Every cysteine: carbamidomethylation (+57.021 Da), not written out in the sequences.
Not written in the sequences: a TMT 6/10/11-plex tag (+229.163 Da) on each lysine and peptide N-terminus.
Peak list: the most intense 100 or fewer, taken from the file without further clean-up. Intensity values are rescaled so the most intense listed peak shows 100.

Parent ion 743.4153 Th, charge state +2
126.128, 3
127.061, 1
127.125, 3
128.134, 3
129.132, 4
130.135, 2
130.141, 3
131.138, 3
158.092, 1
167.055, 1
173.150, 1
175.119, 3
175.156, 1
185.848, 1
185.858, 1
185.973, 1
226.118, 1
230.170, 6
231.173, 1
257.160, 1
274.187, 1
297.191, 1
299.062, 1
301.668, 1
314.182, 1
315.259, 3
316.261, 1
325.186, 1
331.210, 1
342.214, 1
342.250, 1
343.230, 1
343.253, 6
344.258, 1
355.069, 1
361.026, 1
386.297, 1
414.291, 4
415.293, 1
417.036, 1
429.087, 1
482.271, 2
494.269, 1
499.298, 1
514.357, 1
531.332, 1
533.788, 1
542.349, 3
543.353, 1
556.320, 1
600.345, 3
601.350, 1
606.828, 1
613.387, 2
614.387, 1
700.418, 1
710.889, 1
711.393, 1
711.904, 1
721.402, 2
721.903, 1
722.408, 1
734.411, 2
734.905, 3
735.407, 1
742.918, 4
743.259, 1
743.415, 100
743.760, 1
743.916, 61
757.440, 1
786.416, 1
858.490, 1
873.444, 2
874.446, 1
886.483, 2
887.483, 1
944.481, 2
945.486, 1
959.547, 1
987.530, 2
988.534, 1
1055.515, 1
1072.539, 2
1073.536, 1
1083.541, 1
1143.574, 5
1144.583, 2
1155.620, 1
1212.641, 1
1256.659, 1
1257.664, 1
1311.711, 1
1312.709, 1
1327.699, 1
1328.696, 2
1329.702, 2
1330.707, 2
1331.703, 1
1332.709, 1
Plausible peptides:
* IAQASGETPAGVR | firm, 99%
Modified residues: only the fixed ones
Elemental formula: C60[13C]4H109N18[15N]O21
Theoretical neutral mass: 1484.8150 Da
Matched intensity: 89%
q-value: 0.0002
Residues the ladder does not order: P9-A10
Peak labels: 175.119 (y1), 274.187 (y2), 331.210 (y3), 499.298 (y5), 600.345 (y6), 786.416 (y8), 873.444 (y9), 944.481 (y10), 1072.539 (y11), 1143.574 (y12), 343.253 (b1), 414.291 (b2), 542.349 (b3), 613.387 (b4), 700.418 (b5), 757.440 (b6), 886.483 (b7), 987.530 (b8), 1155.620 (b10), 1212.641 (b11), 1311.711 (b12), 158.092 (y1-NH3), 257.160 (y2-NH3), 314.182 (y3-NH3), 482.271 (y5-NH3), 1055.515 (y11-NH3), 315.259 (a1), 386.297 (a2), 514.357 (a3), 858.490 (a7), 734.411 (p-H2O^2), 734.905 (p-NH3^2), 743.415 (p^2), 226.118 (internal PAG), 325.186 (internal PAGV), 230.170 (tag ion), 126.128 (reporter ion), 127.125 (reporter ion), 128.134 (reporter ion), 129.132 (reporter ion), 130.135 (reporter ion), 130.141 (reporter ion), 131.138 (reporter ion), 231.173 (tag ion isotope), 316.261 (a1 isotope), 344.258 (b1 isotope), 415.293 (b2 isotope), 543.353 (b3 isotope), 601.350 (y6 isotope), 614.387 (b4 isotope), 735.407 (p-NH3^2 isotope), 743.916 (p^2 isotope), 874.446 (y9 isotope), 887.483 (b7 isotope), 945.486 (y10 isotope), 988.534 (b8 isotope), 1073.536 (y11 isotope), 1144.583 (y12 isotope), 1312.709 (b12 isotope)

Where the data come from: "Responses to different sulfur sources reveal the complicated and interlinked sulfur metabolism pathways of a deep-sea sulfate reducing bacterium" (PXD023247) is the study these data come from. The sample is from Oceanidesulfovibrio marinus. Sample details: run type: fraction series; strain: CS1; material: cells. Digest: trypsin. Tandem mass spectra were obtained on Q Exactive Plus by means of HCD fragmentation.